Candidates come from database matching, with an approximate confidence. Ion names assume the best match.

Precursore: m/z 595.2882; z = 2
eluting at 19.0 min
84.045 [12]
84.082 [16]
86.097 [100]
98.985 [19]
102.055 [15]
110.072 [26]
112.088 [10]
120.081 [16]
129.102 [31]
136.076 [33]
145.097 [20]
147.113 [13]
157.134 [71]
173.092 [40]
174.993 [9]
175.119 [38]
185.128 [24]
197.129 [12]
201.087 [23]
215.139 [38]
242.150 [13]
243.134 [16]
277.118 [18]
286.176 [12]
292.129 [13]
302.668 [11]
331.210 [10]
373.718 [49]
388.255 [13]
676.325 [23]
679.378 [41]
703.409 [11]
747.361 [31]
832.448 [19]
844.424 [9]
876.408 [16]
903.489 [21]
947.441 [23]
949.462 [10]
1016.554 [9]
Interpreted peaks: 86.097 (immonium L/I); 215.139 (a_2); 175.119 (y_1); 747.361 (y_7); 676.325 (y_6); 947.441 (y_9); 876.408 (y_8); 243.134 (b_2); 102.055 (a_1); 286.176 (a_3); 84.045 (immonium E-H2O); 112.088 (immonium R-NH3); 331.210 (y_3)
Peptide candidates:
- ELAEASEEVGR - confident, 99%
Modifications: none; Calculated mass: 1188.5622 Da; Error: -0.3 ppm; Intensity explained: 37%; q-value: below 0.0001; Species: Echinococcus multilocularis; Precursor neutral mass: 1188.562 Da

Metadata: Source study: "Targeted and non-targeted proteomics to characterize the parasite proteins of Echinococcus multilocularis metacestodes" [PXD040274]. Sample source (organism): Echinococcus multilocularis. Conditions of this sample: material: metacestode vesicle tissue; method: nanoLC C18, Q Exactive, data-dependent label-free. The proteins were cleaved with trypsin. Fragmentation used: HCD.